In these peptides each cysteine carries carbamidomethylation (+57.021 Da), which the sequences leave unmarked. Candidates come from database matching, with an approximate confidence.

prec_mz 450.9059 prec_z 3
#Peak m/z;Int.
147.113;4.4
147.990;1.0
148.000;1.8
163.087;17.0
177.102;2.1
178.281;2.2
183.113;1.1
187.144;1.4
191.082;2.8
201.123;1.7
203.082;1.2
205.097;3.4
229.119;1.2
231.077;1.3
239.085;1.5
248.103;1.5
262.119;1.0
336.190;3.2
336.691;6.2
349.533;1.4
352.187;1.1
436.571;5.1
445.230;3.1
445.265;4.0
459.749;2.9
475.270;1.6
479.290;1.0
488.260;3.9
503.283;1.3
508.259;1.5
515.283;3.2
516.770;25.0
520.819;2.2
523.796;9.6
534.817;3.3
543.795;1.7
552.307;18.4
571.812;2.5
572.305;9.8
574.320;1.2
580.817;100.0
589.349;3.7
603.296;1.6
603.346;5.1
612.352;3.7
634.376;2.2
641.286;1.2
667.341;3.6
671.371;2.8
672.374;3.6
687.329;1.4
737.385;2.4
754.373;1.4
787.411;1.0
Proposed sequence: [Carbamyl]-FGGPGARARYQK
Conf.: 40%
Precursor neutral mass: 1349.696 Da
Peak assignments: 147.113: y1, 475.270: y8^2, 523.796: y9^2, 349.533: y9^3, 552.307: y10^2, 580.817: y11^2, 191.082: b1, 248.103: b2, 515.283: y9-NH3^2, 543.795: y10-NH3^2, 572.305: y11-NH3^2, 163.087: a1, 445.230: prec-NH3^3

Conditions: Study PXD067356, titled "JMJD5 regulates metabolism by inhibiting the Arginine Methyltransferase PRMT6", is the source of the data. Organisms in this study: Homo sapiens and Mus musculus. Sample conditions: genotype: JMJD5 catalytically dead mutant. The digesting enzyme was trypsin. These are HCD spectra acquired on Orbitrap Fusion Lumos.